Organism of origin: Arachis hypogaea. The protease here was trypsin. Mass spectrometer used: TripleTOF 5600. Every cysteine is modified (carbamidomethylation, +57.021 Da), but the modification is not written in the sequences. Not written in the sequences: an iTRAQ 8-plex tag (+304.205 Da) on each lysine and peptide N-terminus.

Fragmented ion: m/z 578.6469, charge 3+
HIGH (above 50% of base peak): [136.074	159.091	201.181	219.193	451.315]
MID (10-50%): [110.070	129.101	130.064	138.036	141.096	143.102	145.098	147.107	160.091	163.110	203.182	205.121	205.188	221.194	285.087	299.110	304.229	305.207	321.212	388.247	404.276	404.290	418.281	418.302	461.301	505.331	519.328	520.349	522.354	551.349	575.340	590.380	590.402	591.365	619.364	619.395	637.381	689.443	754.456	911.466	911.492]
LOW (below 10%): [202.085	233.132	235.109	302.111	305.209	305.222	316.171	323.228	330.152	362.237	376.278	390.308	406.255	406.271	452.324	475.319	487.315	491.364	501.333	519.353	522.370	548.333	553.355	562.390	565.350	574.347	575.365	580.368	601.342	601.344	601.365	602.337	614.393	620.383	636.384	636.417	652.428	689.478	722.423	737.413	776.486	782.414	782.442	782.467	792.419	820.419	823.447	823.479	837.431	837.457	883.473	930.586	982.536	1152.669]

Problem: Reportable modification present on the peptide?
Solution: No, there is none to report.

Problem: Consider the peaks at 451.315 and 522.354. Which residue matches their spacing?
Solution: Taking the difference yields 71.039, in agreement with alanine (A), residue mass 71.037.

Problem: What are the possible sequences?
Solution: LSNYEWDAK
Match probability: 0.99

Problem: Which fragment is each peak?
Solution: 451.315 is y1 +K, 522.354 is y2 +A, 637.381 is y3 +D, 823.447 is y4 +W, 418.302 is b1 +L, 505.331 is b2 +S, 619.364 is b3 +N, 782.442 is b4 +Y, 911.466 is b5 +E, 487.315 is b2-H2O, 601.365 is b3-H2O, 602.337 is b3-NH3, 390.308 is a1, 591.365 is a3, 136.074 is Imm-Y, 159.091 is Imm-W

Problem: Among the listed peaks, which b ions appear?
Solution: b1, b2, b3, b4 and b5.

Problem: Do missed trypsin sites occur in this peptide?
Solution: No.

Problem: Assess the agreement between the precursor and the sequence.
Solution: The deviation from the calculated m/z of 578.6488 is -3.3 ppm.